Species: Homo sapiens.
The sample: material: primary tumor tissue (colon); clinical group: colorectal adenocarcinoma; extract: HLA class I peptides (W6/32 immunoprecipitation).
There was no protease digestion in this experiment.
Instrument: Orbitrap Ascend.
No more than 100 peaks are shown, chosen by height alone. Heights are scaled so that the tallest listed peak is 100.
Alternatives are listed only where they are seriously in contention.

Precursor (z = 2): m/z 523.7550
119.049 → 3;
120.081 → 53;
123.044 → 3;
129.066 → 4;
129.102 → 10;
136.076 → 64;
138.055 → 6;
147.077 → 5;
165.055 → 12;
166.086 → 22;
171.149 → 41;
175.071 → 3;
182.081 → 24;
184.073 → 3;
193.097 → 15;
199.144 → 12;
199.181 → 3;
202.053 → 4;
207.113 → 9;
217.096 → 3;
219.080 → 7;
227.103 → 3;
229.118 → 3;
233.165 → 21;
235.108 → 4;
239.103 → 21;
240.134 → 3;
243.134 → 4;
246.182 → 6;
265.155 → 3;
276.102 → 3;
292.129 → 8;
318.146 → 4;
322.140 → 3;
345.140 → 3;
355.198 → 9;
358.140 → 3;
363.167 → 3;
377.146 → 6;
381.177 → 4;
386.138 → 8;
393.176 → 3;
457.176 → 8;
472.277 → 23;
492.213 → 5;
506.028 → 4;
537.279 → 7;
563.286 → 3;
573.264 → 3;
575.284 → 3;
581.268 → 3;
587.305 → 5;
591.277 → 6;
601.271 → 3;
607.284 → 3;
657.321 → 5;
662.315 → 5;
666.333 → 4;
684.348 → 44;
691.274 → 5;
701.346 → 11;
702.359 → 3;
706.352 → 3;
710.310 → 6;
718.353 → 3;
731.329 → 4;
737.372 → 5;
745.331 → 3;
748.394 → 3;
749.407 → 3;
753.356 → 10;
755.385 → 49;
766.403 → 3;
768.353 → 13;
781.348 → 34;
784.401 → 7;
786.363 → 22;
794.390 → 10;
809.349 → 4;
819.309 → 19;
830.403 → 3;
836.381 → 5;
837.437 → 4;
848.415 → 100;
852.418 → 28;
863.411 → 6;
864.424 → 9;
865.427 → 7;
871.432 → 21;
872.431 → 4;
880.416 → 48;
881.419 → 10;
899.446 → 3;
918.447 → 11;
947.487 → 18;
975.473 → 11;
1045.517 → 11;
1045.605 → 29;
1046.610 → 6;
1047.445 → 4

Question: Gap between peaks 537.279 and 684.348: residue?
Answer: Delta = 147.069; match: phenylalanine (F) (residue mass 147.068).

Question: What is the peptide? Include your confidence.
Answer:
- AGYAFRQAY [0.99]

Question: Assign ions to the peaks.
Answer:
182.081,y1
381.177,y3
537.279,y4
684.348,y5
755.385,y6
918.447,y7
975.473,y8
129.066,b2
292.129,b3
363.167,b4
666.333,b6
794.390,b7
235.108,y2-H2O
766.403,a7
120.081,F immonium
136.076,Y immonium
Likely interfering peptide: SSSYREAVF [z=2] - y1 166.086, b2 175.071, y2 265.155, b5 581.268, b6 710.310, b7 781.348, y6 784.401, y7 871.432, b8 880.416